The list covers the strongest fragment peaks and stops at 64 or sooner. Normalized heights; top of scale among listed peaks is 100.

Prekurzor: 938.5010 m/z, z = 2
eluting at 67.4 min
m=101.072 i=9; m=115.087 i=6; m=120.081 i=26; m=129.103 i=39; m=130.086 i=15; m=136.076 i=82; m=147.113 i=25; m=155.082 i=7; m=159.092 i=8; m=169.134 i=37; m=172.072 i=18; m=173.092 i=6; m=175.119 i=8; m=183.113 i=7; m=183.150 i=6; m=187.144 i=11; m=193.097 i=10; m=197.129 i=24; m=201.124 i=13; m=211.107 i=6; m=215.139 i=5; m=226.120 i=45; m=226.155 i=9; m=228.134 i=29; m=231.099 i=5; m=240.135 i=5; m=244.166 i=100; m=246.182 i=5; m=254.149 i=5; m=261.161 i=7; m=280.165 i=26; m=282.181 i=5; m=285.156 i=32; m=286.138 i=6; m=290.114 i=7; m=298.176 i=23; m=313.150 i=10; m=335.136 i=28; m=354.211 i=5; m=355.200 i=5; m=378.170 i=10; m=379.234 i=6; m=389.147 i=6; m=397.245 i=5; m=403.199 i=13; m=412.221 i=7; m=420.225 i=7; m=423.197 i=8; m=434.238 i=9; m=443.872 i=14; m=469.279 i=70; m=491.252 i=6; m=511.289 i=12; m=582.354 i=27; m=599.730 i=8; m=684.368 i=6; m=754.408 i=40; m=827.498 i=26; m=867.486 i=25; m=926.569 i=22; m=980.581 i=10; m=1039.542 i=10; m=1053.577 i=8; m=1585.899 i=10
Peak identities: 147.113 y1+ +K, 244.166 y2+ +P, 469.279 y4+ +PQ, 582.354 y5+ +L, 754.408 y7+ +GD, 867.486 y8+ +I, 980.581 y9+ +L, 228.134 b2+ +IN, 285.156 b3+ +G, 129.103 y1-H2O+, 130.086 y1-NH3+, 226.155 y2-H2O+, 354.211 y3-H2O+, 355.200 y3-NH3+, 211.107 b2-NH3+, 155.082 internal-AT-H2O, 172.072 internal-NG, 173.092 internal-AT, 226.120 internal-PQ, 231.099 internal-TE, 261.161 internal-FL, 286.138 internal-IGD, 335.136 internal-NGY, 491.252 internal-TEFL, 101.072 imm Q, 120.081 imm F, 136.076 imm Y
Call: INGYATEFLIGDLPQPK
Est. probability: 99%
Modifications: none
Precursor mass error: +5.1 ppm
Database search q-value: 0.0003
Order taken from the database: I1-N2, Y4-F8, G11-D12, P14-Q15

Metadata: Conditions of this sample: material: cell pellet. Proteolytic enzyme: trypsin. The instrument in this experiment was Q Exactive.